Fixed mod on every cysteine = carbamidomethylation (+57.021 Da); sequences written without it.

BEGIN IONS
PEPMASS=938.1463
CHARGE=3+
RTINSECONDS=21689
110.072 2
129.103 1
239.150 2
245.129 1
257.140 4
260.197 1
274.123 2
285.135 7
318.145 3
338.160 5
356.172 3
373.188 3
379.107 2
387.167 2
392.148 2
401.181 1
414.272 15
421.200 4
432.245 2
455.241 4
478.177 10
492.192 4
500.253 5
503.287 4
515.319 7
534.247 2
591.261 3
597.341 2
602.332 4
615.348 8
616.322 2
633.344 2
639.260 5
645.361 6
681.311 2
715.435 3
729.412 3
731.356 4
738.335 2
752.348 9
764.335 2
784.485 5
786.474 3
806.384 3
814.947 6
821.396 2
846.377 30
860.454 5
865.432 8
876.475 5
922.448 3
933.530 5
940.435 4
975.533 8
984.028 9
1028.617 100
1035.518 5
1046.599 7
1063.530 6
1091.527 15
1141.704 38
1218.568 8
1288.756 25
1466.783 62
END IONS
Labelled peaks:
- y2, 260.20
- y4, 432.25
- y5, 503.29
- y7, 715.44
- y8, 786.47
- y13, 1466.78
- y17++, 984.03
- b2, 285.14
- b3, 356.17
- b4, 455.24
- b6, 731.36
- b7, 846.38
- b10, 1218.57
- y1-H2O, 129.10
- y10-H2O, 1028.62
- b3-H2O, 338.16
- a2, 257.14
- int PF, 245.13
- int PFQ, 373.19
- int FED, 392.15
- int PCYLF, 681.31
- int PCYLFA, 752.35
- H immonium, 110.07
Potential peptides:
1) HFAVFEDPFQKPCYLFALVAGDLK (prob. 99%)
Calculated mass: 2811.4094 Da; Precursor mass error: +2.7 ppm; Matched intensity: 52%; Cleavages seen: 12 of 23; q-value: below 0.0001; Observed mass: 2811.417 Da; Order taken from the database: H1-F2, F5-E6, P8-Q10, P12-F16, L18-V19, G21-D22, L23-K24

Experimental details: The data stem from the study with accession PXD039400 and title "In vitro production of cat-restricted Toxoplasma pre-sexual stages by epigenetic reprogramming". Species in the dataset: Homo sapiens and Toxoplasma gondii RH. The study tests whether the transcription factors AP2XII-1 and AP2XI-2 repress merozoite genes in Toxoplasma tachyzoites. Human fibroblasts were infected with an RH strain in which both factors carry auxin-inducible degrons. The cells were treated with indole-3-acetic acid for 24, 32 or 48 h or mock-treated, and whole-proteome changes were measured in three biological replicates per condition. Sample details: strain: RH AP2XII-1 mAID / AP2XI-2 mAID; material: infected human foreskin fibroblast cells; genotype: AP2XII-1 and AP2XI-2 conditional double knockdown (auxin-inducible degron); treatment: indole-3-acetic acid (AP2 depletion); time: 48 h; medium: DMEM with 10% fetal bovine serum. Protease: trypsin. Instrument = Q Exactive HF.